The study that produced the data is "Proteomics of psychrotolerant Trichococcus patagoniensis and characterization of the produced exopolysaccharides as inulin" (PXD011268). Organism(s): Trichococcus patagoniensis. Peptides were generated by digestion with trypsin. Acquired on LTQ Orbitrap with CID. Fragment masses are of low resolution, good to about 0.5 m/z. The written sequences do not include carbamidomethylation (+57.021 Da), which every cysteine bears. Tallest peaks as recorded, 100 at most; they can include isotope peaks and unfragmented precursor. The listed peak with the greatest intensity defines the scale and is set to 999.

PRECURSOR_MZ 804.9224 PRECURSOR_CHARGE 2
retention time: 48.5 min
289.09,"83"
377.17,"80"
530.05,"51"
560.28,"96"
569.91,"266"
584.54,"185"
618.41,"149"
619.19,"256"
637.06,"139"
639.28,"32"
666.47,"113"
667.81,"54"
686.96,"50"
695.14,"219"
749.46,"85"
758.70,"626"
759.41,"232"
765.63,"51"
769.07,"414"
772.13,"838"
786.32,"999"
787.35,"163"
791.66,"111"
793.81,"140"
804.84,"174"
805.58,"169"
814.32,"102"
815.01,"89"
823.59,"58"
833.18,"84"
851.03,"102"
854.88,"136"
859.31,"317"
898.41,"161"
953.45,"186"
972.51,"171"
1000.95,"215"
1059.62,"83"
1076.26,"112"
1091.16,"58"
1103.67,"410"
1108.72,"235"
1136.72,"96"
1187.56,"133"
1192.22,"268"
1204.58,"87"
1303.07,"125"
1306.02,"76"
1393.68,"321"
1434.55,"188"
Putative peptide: TTTTTMITDLLNAGR, probability 99%
Chemical formula: C66H117N19O25S; Calculated mass: 1607.8189 Da; Precursor error: +7.1 ppm; Matched intensity: 27%; Protein: UDP-N-acetylmuramoylalanine--D-glutamate ligase (murD, A0A2T5IR27); Protein positions: 124-138; Residues the ladder does not order: D9-L10, L11-G14
Marked peaks: 530.05 y5; 758.70 y7; 859.31 y8; 972.51 y9; 1103.67 y10; 1204.58 y11; 637.06 b6; 1434.55 b14; 1187.56 y11-NH3; 619.19 b6-H2O; 833.18 b8-H2O; 377.17 a4